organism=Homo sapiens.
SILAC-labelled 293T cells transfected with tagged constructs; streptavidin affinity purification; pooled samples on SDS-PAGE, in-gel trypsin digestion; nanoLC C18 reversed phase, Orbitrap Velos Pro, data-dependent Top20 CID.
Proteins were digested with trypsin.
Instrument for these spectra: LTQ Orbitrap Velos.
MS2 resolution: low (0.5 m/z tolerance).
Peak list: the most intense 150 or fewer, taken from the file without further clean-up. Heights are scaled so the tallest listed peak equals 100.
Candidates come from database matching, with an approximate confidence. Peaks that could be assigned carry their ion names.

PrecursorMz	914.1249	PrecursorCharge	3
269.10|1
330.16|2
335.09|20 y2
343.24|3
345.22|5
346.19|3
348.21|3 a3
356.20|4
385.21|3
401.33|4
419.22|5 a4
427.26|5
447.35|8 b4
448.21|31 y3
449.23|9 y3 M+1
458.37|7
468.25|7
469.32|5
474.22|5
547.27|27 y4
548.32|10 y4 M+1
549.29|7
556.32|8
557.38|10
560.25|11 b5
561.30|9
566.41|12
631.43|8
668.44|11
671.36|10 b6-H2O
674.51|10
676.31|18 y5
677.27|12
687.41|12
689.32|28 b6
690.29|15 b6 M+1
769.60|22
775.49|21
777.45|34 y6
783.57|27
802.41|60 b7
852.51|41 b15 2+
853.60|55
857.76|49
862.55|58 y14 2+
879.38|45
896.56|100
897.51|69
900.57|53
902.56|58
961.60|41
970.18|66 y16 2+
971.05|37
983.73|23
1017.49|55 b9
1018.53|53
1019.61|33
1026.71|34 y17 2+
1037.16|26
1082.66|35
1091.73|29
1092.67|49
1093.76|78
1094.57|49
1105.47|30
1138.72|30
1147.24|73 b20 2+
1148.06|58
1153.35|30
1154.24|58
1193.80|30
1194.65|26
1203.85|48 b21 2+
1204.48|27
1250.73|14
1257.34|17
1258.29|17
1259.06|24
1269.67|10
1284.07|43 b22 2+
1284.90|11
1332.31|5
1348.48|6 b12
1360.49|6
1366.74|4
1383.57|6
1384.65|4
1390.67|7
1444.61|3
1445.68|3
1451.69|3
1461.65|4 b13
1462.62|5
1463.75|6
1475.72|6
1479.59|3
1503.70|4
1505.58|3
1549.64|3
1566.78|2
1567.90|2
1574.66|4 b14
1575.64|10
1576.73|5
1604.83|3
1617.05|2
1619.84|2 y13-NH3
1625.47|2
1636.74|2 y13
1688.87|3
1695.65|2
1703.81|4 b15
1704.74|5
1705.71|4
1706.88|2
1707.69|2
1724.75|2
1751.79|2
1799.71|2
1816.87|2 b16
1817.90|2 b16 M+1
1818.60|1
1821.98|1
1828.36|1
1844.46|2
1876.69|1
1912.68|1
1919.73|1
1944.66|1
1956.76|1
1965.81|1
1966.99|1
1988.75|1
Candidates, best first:
1) FLDALELSQSPM(+15.99)LLELM(+15.99)TEVLC(+57.02)R, 98%
Mods: oxidation on M12, oxidation on M17 and carbamidomethylation on C22 | Chemical formula: C119H198N28O39S3 | Calculated mass: 2739.3533 Da | Mass error: -0.2 ppm | Explained intensity: 31% | Bonds covered: 17 of 22 | Source protein: DNA-dependent protein kinase catalytic subunit (PRKDC, P78527) | Protein's organism: Homo sapiens | Residues whose order the peaks leave open: F1-A4, S8-Q9, P11-M12